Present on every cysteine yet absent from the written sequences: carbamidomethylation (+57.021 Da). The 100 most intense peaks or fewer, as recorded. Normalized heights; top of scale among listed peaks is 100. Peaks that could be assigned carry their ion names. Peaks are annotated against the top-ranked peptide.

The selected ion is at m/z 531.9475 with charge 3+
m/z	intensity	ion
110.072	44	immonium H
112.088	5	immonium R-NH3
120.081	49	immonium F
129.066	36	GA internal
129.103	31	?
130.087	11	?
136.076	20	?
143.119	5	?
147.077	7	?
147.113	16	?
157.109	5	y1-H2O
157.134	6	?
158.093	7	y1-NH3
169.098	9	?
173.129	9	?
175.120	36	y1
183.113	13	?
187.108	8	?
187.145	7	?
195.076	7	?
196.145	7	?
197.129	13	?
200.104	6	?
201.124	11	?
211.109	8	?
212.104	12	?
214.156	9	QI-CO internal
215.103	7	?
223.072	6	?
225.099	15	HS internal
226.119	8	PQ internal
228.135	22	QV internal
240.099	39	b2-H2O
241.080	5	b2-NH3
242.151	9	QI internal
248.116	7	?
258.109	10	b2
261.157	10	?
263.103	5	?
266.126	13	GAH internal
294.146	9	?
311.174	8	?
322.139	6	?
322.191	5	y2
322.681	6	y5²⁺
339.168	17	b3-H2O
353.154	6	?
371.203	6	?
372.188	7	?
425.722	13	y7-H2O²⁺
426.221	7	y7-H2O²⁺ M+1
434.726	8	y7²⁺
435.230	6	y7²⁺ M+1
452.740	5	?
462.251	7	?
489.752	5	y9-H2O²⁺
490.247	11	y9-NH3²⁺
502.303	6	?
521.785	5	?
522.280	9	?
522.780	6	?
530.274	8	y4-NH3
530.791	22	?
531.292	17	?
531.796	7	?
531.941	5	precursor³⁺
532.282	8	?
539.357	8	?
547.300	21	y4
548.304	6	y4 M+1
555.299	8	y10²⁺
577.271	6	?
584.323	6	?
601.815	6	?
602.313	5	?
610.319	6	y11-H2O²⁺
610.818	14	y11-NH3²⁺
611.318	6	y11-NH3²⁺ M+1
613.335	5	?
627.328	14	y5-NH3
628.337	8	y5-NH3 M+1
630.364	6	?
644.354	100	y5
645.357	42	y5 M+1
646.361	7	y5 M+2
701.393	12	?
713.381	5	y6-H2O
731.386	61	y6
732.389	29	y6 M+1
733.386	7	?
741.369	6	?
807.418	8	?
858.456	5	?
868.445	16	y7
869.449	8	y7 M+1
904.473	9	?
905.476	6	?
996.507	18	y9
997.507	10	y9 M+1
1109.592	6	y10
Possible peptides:
1) EQVQIGAHSPPQFR (99%)
Matched intensity: 63%
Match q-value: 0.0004
Precursor neutral mass: 1592.821 Da

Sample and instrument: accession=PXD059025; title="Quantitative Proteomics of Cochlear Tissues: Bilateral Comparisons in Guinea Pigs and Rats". The study covers Rattus norvegicus and Cavia porcellus. Sample conditions: run type: fraction series; material: cochlea (whole tissue); health: healthy; extract: SDS-PAGE in-gel trypsin digest; fraction: gel slice 3. Proteins were cut into peptides with trypsin. How were the spectra acquired? On Q Exactive, using HCD.